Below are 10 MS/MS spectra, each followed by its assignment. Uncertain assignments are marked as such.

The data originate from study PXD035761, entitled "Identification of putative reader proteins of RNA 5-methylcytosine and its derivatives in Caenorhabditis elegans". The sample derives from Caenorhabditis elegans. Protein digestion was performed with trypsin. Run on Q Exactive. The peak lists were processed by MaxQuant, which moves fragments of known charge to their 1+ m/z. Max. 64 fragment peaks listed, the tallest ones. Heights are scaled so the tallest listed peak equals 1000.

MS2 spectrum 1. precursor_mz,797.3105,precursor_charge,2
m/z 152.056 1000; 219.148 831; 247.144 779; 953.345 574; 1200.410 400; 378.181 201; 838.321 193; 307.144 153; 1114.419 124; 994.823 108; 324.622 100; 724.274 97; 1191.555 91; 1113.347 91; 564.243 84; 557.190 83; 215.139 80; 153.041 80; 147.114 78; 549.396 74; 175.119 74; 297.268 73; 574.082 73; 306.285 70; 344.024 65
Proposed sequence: VFFSC[Carbamidomethyl]N[Deamidated]NC[Carbamidomethyl]GEAC[Carbamidomethyl]K (high)
Interpreted peaks:
147.11,y1
219.15,a2
247.14,b2
307.14,y2
378.18,y3
557.19,y9++
564.24,y5
724.27,y6
838.32,y7
953.35,y8
1200.41,y10

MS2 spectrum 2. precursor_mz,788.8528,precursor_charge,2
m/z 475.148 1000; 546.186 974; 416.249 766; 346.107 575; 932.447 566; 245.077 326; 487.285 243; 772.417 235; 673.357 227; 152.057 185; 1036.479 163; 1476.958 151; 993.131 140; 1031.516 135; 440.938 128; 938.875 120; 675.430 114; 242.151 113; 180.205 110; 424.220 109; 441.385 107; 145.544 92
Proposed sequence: [Formyl]-MADEAVC[Carbamidomethyl]VGEAPTAK (high)
Interpreted peaks:
245.08,int. DE
346.11,b3
416.25,y4
475.15,b4
487.29,y5
546.19,b5
772.42,y8
932.45,y9
1031.52,y10

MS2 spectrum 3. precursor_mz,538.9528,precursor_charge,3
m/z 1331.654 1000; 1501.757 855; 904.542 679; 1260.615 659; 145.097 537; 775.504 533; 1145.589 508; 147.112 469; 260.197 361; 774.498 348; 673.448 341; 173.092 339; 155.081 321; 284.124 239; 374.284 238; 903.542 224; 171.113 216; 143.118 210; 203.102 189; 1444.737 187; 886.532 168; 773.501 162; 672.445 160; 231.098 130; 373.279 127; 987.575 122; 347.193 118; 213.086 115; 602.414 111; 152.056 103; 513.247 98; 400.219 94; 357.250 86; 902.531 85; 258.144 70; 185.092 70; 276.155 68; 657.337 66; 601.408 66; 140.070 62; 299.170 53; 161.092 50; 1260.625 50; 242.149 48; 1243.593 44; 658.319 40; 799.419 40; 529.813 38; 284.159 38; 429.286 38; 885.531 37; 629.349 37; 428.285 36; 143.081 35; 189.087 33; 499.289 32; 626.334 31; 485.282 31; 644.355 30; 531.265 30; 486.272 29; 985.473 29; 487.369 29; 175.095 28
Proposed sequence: LGLAN[Deamidated]NSIRQAEAEK (high); alternatively LGLANN[Deamidated]SIRQAEAEK (very low)
The fragments leave the site open.
Interpreted peaks for the leading candidate:
143.12,a2
147.11,y1
171.11,b2
242.15,int. GLA
258.14,y2-H2O
276.16,y2
347.19,y3
485.28,int. SIRQ
1145.59,y10
1243.59,y11-NH3
1260.62,y11
1331.65,y12
1444.74,y13
1501.76,y14

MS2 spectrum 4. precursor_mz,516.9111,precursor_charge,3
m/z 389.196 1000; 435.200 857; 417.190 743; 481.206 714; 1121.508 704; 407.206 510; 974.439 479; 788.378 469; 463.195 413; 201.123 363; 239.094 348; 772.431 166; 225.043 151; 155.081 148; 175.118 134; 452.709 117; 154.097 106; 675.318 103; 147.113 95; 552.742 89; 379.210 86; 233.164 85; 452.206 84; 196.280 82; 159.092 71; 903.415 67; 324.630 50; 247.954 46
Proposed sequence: QADIFADSQH[Carbamidomethyl]FGR (moderate)
Interpreted peaks:
175.12,y1
379.21,y3
452.21,y7++
552.74,y9-NH3++
675.32,y11++
788.38,y6
903.42,y7
974.44,y8
1121.51,y9

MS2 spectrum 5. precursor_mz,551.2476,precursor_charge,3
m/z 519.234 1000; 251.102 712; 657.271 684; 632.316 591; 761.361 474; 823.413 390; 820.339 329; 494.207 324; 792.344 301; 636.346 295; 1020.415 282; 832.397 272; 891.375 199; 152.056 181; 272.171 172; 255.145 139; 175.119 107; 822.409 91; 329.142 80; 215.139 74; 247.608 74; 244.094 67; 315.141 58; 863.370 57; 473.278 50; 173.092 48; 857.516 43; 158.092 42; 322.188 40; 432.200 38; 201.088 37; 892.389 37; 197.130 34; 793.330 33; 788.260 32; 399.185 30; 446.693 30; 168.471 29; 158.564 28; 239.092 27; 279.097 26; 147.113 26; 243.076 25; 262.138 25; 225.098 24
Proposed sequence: [Formyl]-HRGDYYAEISC[Carbamidomethyl]PR (high)
Interpreted peaks:
158.09,y1-NH3
173.09,int. AE-CO
175.12,y1
201.09,int. AE
239.09,b4-NH3++
247.61,b4++
251.10,int. DY-CO
255.15,y2-NH3
272.17,y2
279.10,int. DY
329.14,b5++
432.20,y3
494.21,b4
519.23,y4
632.32,y5
657.27,b5
761.36,y6
792.34,a6
820.34,b6
832.40,y7
891.38,b7
1020.42,b8

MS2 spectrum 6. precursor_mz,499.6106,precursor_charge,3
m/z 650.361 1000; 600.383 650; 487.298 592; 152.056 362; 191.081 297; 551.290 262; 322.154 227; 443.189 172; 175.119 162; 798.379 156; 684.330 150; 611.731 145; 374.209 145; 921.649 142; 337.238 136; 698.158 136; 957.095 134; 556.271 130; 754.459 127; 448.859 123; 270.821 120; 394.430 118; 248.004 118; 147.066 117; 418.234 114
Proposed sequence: [Formyl]-REELQNVIIAQR (moderate)
Interpreted peaks:
175.12,y1
443.19,b3
487.30,y4
556.27,b4
600.38,y5
684.33,b5
798.38,b6

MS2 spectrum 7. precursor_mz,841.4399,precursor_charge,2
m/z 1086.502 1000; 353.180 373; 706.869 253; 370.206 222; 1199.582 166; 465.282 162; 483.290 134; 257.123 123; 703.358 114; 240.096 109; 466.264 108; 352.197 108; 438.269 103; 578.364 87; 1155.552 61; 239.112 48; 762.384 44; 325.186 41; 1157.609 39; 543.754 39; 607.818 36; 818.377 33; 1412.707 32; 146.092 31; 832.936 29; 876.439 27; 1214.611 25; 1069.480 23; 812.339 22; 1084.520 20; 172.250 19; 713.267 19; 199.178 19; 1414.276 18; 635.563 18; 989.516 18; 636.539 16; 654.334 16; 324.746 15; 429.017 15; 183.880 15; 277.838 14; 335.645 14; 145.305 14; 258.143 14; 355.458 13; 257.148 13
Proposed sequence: QQLIIPGNN[Deamidated]AEEVQK (moderate); alternatively QQLIIPGN[Deamidated]NAEEVQK (very low)
The fragments leave the site open.
Interpreted peaks for the leading candidate:
239.11,b2-H2O
240.10,b2-NH3
257.12,b2
258.14,y2-NH3
352.20,b3-H2O
353.18,b3-NH3
370.21,b3
465.28,b4-H2O
466.26,b4-NH3
483.29,b4
543.75,y10++
578.36,b5-H2O
703.36,y6
818.38,y7
1069.48,y10-NH3
1086.50,y10
1199.58,y11

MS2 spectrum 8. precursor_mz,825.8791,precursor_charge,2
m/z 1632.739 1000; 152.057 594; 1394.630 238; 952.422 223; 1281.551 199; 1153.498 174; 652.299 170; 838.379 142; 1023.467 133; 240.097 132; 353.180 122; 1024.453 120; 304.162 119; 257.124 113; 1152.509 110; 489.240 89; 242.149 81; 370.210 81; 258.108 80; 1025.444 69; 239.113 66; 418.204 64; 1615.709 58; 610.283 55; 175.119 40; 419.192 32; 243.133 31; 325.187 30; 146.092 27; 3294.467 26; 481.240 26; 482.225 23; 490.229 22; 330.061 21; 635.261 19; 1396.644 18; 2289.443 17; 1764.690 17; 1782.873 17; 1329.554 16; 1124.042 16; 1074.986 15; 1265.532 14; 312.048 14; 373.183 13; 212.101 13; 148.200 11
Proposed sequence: QQLQ[Deamidated]EANWYANER (high)
Interpreted peaks:
175.12,y1
239.11,b2-H2O
240.10,b2-NH3
242.15,int. QL
243.13,int. LQ[Deamidated]
257.12,b2
304.16,y2
353.18,b3-NH3
370.21,b3
418.20,y3
481.24,b4-H2O
482.23,b4-NH3
489.24,y4
610.28,b5-H2O
652.30,y5
838.38,y6
952.42,y7
1023.47,y8
1152.51,y9
1281.55,y10
1394.63,y11

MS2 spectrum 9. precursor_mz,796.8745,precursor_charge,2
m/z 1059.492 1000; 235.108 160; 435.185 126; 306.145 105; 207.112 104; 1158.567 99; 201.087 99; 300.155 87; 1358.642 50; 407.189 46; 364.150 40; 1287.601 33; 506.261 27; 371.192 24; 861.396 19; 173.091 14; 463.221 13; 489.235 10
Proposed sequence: AYAEVPTYCYVTGR (high)
Interpreted peaks:
173.09,int. AE-CO
201.09,int. AE
207.11,a2
235.11,b2
300.16,int. AEV
306.15,b3
364.15,int. YAE
435.19,b4
463.22,int. YAEV
861.40,y7
1059.49,y9
1158.57,y10
1287.60,y11
1358.64,y12

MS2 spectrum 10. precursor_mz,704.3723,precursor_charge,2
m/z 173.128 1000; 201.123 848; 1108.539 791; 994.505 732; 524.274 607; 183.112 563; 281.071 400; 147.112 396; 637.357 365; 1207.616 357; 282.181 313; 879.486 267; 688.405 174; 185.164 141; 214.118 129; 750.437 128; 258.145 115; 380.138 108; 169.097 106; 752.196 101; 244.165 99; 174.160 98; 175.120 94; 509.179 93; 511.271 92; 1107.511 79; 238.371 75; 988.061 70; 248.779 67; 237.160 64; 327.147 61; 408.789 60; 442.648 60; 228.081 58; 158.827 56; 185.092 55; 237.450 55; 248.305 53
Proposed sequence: VTVNN[Deamidated]EIITFEK (high)
Interpreted peaks:
147.11,y1
173.13,a2
183.11,b2-H2O
201.12,b2
214.12,int. VN
258.15,y2-H2O
282.18,b3-H2O
524.27,y4
637.36,y5
750.44,y6
879.49,y7
994.51,y8
1108.54,y9
1207.62,y10